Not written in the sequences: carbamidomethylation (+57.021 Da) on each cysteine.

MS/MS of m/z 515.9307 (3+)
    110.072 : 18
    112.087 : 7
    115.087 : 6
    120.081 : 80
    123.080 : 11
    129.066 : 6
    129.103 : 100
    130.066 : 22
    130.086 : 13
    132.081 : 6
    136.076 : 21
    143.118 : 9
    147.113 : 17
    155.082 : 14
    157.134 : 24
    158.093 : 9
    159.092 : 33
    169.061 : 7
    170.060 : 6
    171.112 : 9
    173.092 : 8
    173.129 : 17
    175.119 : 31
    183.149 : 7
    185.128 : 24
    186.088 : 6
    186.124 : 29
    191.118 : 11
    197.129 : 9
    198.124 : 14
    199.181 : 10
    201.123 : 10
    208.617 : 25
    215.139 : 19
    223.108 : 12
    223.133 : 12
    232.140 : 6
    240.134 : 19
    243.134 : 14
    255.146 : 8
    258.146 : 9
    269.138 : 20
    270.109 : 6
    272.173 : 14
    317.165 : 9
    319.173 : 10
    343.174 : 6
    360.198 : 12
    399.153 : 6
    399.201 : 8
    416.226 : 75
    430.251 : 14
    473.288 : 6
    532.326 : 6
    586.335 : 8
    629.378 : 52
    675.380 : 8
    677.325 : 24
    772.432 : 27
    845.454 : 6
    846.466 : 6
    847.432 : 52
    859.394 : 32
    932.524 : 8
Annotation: 147.113: y1; 859.394: y7; 258.146: b3; 129.103: y1-H2O; 130.086: y1-NH3; 240.134: b3-H2O; 159.092: imm W
Rank 1: GSLLGKMPGDEWQK
Match probability: 60%
Runners-up: none close
Measured neutral mass: 1544.770 Da

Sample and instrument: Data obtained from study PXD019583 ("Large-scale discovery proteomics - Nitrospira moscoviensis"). The origin of the sample is Nitrospira moscoviensis. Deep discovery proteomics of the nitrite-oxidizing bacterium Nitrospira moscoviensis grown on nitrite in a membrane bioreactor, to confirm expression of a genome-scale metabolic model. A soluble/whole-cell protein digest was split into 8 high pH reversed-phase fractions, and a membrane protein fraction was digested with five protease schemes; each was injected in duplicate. The sample: strain: M-1; genome: NZ_CP011801.1; material: cells; medium: NOB mineral salts medium with nitrite; setting: membrane bioreactor, steady state; extract: membrane protein fraction (DDM solubilised). Digested with trypsin. The data come from Q Exactive.